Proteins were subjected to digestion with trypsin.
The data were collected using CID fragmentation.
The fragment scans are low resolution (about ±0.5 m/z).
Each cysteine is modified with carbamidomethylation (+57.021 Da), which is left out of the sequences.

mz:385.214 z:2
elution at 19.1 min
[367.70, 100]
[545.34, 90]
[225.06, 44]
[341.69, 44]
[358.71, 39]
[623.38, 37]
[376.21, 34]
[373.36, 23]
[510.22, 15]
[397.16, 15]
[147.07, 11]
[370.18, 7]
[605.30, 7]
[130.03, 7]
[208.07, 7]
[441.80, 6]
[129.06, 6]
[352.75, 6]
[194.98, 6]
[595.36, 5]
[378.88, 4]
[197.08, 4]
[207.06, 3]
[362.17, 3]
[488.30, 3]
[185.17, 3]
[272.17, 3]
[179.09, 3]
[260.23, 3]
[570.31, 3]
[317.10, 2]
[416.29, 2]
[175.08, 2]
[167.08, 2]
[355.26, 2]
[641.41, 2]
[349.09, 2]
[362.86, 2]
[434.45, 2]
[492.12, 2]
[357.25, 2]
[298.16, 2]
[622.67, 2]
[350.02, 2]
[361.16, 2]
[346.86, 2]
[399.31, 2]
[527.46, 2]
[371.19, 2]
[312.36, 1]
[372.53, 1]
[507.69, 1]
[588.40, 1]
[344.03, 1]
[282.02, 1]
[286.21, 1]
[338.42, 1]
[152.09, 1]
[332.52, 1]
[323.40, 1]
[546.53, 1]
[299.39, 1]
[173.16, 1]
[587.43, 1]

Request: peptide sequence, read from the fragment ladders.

The precursor m/z of 385.214 at charge 2+ translates to a neutral mass of 768.413 Da.

y ladder from the C-terminus, baseline water + proton = 19.018:
y1 147.07: +128.05 = K/Q
y2 260.23: +113.16 = L/I
y3 373.36: +113.13 = L/I
y4 488.30: +114.94 = D
y5 545.34: +57.04 = G
MH+ - last y ion: 224.08 = possibly H + S (order not shown)

The b-ion series, read from the N-terminus, with a start of 1.007 (one proton):
b2 225.06: +224.05 = possibly H + S (order not shown)
b4 397.16: +172.10 = possibly A + T, or D + G (order not shown)
b5 510.22: +113.06 = L/I
b6 623.38: +113.16 = L/I
From: last b ion; to: whole peptide (MH+ - H2O); difference: 128.03 = K/Q

Together the steps give {224.05}GDLL(K/Q), with each open stretch written as its mass. L is written for L/I.

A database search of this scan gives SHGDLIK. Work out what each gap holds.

Gap 224.05 -> SH (224.091)
Its calculated mass is 768.413 Da, and the precursor gives 768.413.

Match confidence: firm, 99%
Fragment ions: 129.06 -> y1-H2O; 130.03 -> y1-NH3; 147.07 -> y1; 197.08 -> a2; 207.06 -> b2-H2O; 225.06 -> b2; 260.23 -> y2; 341.69 -> y6++; 355.26 -> y3-H2O; 373.36 -> y3; 376.21 -> parent-H2O++; 397.16 -> b4; 488.30 -> y4; 510.22 -> b5; 545.34 -> y5; 546.53 -> y5 13C; 595.36 -> a6; 605.30 -> b6-H2O; 623.38 -> b6